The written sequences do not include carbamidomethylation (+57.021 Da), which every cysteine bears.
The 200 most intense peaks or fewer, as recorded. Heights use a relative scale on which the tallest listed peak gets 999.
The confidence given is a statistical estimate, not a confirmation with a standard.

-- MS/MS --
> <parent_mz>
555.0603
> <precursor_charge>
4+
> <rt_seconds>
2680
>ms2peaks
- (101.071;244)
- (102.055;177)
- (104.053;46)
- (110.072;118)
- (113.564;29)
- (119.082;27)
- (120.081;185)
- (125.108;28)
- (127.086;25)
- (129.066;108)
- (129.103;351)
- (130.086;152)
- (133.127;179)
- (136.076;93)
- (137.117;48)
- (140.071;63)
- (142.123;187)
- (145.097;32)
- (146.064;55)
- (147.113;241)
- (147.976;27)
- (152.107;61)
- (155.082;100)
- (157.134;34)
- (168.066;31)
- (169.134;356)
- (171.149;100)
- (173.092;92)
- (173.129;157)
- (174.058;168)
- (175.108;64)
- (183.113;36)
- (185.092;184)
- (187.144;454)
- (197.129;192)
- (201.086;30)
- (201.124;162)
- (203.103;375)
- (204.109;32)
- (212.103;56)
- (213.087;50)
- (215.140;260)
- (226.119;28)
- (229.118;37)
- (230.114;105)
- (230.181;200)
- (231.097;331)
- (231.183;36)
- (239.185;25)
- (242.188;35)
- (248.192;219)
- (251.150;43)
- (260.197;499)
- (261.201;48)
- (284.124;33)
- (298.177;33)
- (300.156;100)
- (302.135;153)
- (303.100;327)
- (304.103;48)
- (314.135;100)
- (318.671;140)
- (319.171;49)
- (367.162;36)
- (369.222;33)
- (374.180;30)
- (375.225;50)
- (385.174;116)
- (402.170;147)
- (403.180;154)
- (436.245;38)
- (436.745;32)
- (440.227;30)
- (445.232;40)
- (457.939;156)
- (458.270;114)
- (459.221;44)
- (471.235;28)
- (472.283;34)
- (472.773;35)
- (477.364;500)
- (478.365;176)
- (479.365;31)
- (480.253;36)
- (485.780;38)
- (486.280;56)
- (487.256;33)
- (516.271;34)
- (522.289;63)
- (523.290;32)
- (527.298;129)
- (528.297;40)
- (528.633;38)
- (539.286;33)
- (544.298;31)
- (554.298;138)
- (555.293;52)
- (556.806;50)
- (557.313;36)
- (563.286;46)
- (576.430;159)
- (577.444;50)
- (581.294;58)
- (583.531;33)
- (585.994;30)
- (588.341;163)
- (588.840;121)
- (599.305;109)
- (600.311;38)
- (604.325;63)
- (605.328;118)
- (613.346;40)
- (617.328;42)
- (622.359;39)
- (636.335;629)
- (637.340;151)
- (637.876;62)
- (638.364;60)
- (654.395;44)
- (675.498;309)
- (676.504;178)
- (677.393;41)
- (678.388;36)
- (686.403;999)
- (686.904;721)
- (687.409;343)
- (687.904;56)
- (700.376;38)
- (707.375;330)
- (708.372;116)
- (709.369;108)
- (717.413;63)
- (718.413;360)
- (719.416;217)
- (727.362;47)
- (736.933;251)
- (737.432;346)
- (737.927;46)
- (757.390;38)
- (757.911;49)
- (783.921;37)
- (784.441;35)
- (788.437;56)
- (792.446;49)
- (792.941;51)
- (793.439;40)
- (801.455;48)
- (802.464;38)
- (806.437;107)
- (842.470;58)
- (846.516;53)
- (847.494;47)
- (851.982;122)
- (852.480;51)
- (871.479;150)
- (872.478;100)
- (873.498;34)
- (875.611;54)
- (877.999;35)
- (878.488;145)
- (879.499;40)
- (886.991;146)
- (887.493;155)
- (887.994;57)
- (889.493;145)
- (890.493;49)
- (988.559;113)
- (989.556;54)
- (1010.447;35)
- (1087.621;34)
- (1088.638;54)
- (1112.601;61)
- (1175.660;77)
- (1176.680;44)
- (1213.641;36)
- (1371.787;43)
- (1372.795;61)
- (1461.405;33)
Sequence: LTTEATQTPVSNKKPVFDLK
P(correct): 0.99
Modified residues: none
Molecular formula: C99H165N25O32
Calculated monoisotopic mass: 2216.2052 Da
Cleavages seen: 14 of 19
From protein: Nucleolar and spindle-associated protein 1 (NUSAP1, Q9BXS6)
Location: 342-361
Organism: Homo sapiens
Observed mass: 2216.212 Da
Residues the ladder does not order: L1-T2, T3-E4, T6-Q7, N12-K13, P15-V16
Fragment assignments:
m/z 686.40: y12²⁺
m/z 686.90: y12²⁺+i
m/z 260.20: y2
m/z 187.14: a2
m/z 718.41: y6
m/z 129.10: y1-H2O
m/z 737.43: y13²⁺+i
m/z 687.41: y12²⁺+2i
m/z 215.14: b2
m/z 736.93: y13²⁺
m/z 101.07: Q immonium
m/z 147.11: y1
m/z 719.42: y6+i
m/z 197.13: b2-H2O
m/z 120.08: F immonium
m/z 102.06: E immonium
m/z 588.34: y10²⁺
m/z 457.94: y12³⁺
m/z 887.49: y16²⁺+i
m/z 403.18: internal TTEA
m/z 302.14: internal TEA
m/z 130.09: y1-NH3
m/z 886.99: y16²⁺
m/z 878.49: y16-NH3²⁺
m/z 588.84: y10²⁺+i
m/z 458.27: internal SNKK
m/z 599.31: b6-H2O
m/z 1175.66: y10
m/z 604.33: y5-NH3
m/z 522.29: y4
m/z 637.88: y11²⁺
m/z 1372.80: y12+i
m/z 842.47: y15-H2O²⁺
m/z 887.99: y16²⁺+2i
m/z 1088.64: y9
m/z 846.52: y7
m/z 792.94: y14-NH3²⁺+i
m/z 375.23: y3
m/z 792.45: y14-NH3²⁺
m/z 261.20: y2+i
m/z 727.36: b7-H2O
m/z 654.40: internal PVSNKK
m/z 459.22: internal PVFD
m/z 1371.79: y12
m/z 677.39: y12-H2O²⁺
m/z 793.44: y14-NH3²⁺+2i
m/z 445.23: b4
m/z 600.31: b6-H2O+i
m/z 878.00: y16-H2O²⁺
m/z 242.19: y2-H2O
m/z 516.27: b5
m/z 298.18: b3-H2O
m/z 284.12: internal TEA-H2O
m/z 523.29: y4+i

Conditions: The sample is from Homo sapiens. Sample conditions: extract: whole proteome; method: triplex SILAC (light/medium/heavy), basic reversed-phase fractionation, Q Exactive; silac mix: light DMSO, medium lenalidomide 1 uM, heavy lenalidomide 10 uM; fraction: 09. Digestion of the proteins employed trypsin. Fragmentation: HCD.